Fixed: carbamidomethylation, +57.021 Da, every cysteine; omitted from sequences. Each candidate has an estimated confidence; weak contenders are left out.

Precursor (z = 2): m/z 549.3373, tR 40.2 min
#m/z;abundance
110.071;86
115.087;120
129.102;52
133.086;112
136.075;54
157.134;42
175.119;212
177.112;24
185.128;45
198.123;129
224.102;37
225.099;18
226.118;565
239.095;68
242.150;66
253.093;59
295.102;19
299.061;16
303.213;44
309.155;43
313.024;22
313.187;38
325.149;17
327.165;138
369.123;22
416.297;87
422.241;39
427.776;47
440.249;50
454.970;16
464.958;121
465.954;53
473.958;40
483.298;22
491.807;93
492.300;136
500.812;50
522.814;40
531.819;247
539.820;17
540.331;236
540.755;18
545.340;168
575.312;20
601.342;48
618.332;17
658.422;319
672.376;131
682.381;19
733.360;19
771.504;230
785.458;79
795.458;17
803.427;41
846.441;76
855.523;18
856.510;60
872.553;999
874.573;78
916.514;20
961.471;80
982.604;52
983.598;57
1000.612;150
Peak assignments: 872.553 = y7, 226.118 = b2, 658.422 = y5, 540.331 = prec-H2O(2+), 771.504 = y6, 175.119 = y1, 545.340 = y4, 1000.612 = y8, 327.165 = b3, 492.300 = y8-NH3(2+), 198.123 = a2, 491.807 = y8-H2O(2+), 416.297 = y3, 982.604 = y8-H2O, 500.812 = y8(2+), 440.249 = b4, 427.776 = y7-H2O(2+), 303.213 = y2, 309.155 = b3-H2O, 422.241 = b4-H2O, 682.381 = b6, 855.523 = y7-NH3, 795.458 = b7
Peptide: PQTLLELKR (confidence 0.99)
Monoisotopic mass: 1096.6604 Da
Precursor mass error: -0.4 ppm
Backbone bonds with an ion: 8 of 8
Protein's organism: Homo sapiens
Order not fixed by the main ion series: none

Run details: Source organism: Homo sapiens. Fragmentation was done with HCD.